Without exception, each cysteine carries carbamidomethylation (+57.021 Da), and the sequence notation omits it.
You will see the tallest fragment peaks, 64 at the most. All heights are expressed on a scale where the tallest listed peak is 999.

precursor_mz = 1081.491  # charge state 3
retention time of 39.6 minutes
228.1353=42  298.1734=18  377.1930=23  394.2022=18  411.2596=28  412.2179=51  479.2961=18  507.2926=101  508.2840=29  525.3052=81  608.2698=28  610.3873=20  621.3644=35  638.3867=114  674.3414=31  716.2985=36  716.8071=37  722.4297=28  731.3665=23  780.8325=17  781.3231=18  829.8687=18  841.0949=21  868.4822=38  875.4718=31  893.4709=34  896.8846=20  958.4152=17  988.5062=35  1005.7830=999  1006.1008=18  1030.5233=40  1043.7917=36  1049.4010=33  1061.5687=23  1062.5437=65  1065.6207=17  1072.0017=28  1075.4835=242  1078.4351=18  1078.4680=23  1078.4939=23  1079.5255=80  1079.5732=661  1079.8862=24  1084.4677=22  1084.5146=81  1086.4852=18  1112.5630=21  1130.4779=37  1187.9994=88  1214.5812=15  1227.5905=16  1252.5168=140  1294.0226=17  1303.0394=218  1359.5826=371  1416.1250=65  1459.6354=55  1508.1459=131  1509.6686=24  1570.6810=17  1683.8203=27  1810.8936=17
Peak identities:
y10++: 608.2698
y12++: 716.2985
y14++: 829.8687
y16++: 958.4152
y19++: 1130.4779
y20++: 1187.9994
y21++: 1252.5168
y22++: 1303.0394
y23++: 1359.5826
y24++: 1416.1250
y25++: 1459.6354
y26++: 1508.1459
y26+++: 1005.7830
y27+++: 1043.7917
b2+: 228.1353
b4+: 412.2179
b5+: 525.3052
b6+: 638.3867
b8+: 868.4822
b10+: 1112.5630
b15+: 1683.8203
y22-H2O++: 1294.0226
b4-H2O+: 394.2022
b5-H2O+: 507.2926
b5-NH3+: 508.2840
b6-NH3+: 621.3644
a6+: 610.3873
parent-H2O+++: 1075.4835
internal PSI: 298.1734
internal PSIL: 411.2596
Ranking:
1. LNPSILTEDENTEQVQTDGQEHEETETR - 99%
PTMs: none
Calculated monoisotopic mass: 3241.4495 Da
Cleavages seen: 15 of 27
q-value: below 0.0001
Residues whose order the peaks leave open: N11-T12, E13-Q14, T17-D18, G19-R28

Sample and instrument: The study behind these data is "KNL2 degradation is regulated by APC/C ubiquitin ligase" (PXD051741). Organism(s): Arabidopsis thaliana. The sample: extract: IgG bead affinity purification, in-gel tryptic digest. Digest: trypsin. What were the spectra measured on? maXis.